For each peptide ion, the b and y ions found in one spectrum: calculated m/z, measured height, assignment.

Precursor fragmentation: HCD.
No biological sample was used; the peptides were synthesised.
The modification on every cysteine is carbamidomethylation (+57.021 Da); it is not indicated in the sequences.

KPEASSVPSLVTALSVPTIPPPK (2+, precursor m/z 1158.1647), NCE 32
226.155|4 [b2]
244.166|9 [y2]
341.218|23 [y3]
355.198|3 [b3]
426.235|2 [b4]
438.271|100 [y4]
513.267|2 [b5]
598.830|1 [b12++]
600.299|3 [b6]
634.348|2 [b13++]
690.890|1 [b14++]
699.367|31 [b7]
734.406|1 [b15++]
749.456|14 [y7]
935.556|2 [y9]
996.536|3 [b10]
1095.604|6 [b11]
1196.652|2 [b12]
1220.725|2 [y12]
1267.689|3 [b13]
1319.793|1 [y13]
1380.773|3 [b14]
1467.805|2 [b15]
1566.874|8 [b16]
1616.962|8 [y16]
1764.974|1 [b18]
1878.058|8 [b19]

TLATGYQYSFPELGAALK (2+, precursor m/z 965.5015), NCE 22
147.113|7 [y1]
215.139|19 [b2]
260.197|11 [y2]
286.176|18 [b3]
331.234|14 [y3]
387.224|21 [b4]
402.271|4 [y4]
444.245|11 [b5]
459.293|23 [y5]
572.377|11 [y6]
607.309|24 [b6]
662.351|3 [y12++]
701.419|2 [y7]
735.367|26 [b7]
743.882|2 [y13++]
772.393|1 [y14++]
798.472|100 [y8]
822.917|39 [y15++]
858.436|50 [y16++]
898.430|25 [b8]
914.978|3 [y17++]
945.540|38 [y9]
985.463|12 [b9]
1032.572|67 [y10]
1132.531|15 [b10]
1195.636|57 [y11]
1323.694|37 [y12]
1358.626|2 [b12]
1471.710|3 [b13]
1486.758|13 [y13]
1543.779|19 [y14]
1599.769|2 [b15]
1644.827|6 [y15]
1670.806|2 [b16]
1715.864|4 [y16]
1783.890|1 [b17]

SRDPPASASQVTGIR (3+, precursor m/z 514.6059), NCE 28
175.119|22 [y1]
223.640|1 [y4++]
244.140|19 [b2]
273.174|3 [y5++]
277.140|4 [b5++]
288.203|3 [y2]
312.659|5 [b6++]
337.203|3 [y6++]
345.224|25 [y3]
356.175|13 [b7++]
359.167|18 [b3]
380.719|5 [y7++]
391.693|16 [b8++]
416.238|2 [y8++]
435.209|14 [b9++]
446.272|100 [y4]
456.220|16 [b4]
459.754|2 [y9++]
495.272|23 [y10++]
499.239|10 [b10++]
543.799|96 [y11++]
545.341|87 [y5]
548.773|6 [b11++]
592.325|100 [y12++]
599.297|3 [b12++]
624.310|36 [b6]
649.839|57 [y13++]
673.399|38 [y6]
711.342|35 [b7]
727.889|26 [y14++]
760.431|45 [y7]
782.379|36 [b8]
831.468|16 [y8]
869.411|9 [b9]
918.500|7 [y9]
989.537|3 [y10]
997.470|15 [b10]
1086.590|2 [y11]

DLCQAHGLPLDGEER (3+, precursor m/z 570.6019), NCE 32
175.119|20 [y1]
229.118|22 [b2]
304.162|12 [y2]
389.149|4 [b3]
391.666|3 [b7++]
408.198|41 [y7++]
433.204|3 [y3]
490.226|73 [y4]
496.735|2 [b9++]
561.781|27 [y10++]
588.245|9 [b5]
597.299|3 [y11++]
605.253|87 [y5]
639.301|16 [b12++]
661.328|4 [y12++]
718.337|38 [y6]
725.304|3 [b6]
741.344|58 [y13++]
782.325|33 [b7]
815.389|100 [y7]
895.409|43 [b8]
928.473|8 [y8]
985.495|32 [y9]
992.462|6 [b9]
1122.554|8 [y10]